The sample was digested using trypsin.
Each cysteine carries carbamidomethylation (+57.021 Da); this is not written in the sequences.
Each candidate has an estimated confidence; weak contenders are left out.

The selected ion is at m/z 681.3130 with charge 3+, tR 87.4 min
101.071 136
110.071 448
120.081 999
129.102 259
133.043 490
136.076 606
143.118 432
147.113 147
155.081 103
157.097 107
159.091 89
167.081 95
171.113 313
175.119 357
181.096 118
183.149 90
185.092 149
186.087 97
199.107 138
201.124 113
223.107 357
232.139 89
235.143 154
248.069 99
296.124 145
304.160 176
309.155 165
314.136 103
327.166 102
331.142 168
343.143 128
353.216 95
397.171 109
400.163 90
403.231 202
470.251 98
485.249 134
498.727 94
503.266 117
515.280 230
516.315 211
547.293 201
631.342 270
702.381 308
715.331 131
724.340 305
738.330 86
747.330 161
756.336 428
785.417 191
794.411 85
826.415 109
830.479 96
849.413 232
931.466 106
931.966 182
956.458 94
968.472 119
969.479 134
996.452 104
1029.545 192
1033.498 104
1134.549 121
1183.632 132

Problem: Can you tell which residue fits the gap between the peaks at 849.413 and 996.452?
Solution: The peaks are 147.039 apart, matching methionine (M) with oxidation with residue mass 147.035.

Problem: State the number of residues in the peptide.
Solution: 18 residues in total.

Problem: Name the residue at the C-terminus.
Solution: The residue is arginine (R).

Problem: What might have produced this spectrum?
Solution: GLCSLPSETTM[Oxidation]M[Oxidation]ADIVER
Conf.: 99%

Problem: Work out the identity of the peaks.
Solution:
y1: 175.119
y2: 304.160
y3: 403.231
y4: 516.315
y5: 631.342
y6: 702.381
y7: 849.413
y8: 996.452
y8^2: 498.727
y13^2: 756.336
b2: 171.113
b3: 331.142
b7: 715.331
y7-CH4SO: 785.417
y9-CH4SO: 1033.498
y10-CH4SO: 1134.549
y13-CH4SO^2: 724.340
y13-H2O^2: 747.330
b4-H2O: 400.163
a2: 143.118
PSE-H2O internal: 296.124
PSE internal: 314.136
imm(C(cam)): 133.043

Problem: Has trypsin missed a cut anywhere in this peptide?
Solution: No site was missed.

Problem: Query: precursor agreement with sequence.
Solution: Theoretical m/z = 681.3128, thus error = +0.3 ppm.

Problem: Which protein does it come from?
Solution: Dimethylaniline monooxygenase [N-oxide-forming] 2 (Fmo2, Q8K2I3), residues 395 to 412.